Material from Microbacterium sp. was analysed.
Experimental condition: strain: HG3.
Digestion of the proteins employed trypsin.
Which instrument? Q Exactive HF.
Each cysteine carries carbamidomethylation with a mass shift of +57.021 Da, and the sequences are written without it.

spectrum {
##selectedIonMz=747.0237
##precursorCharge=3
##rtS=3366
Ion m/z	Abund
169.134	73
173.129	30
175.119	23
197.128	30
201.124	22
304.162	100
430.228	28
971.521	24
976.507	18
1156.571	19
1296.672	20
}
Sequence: LSDESGYAM[Oxidation]LNAPKDVLDER [tentative, 60%]; anything else [tentative, 40%]
Observed mass: 2238.049 Da
Identified fragments: 175.12 = y1, 304.16 = y2, 971.52 = y8, 201.12 = b2, 173.13 = a2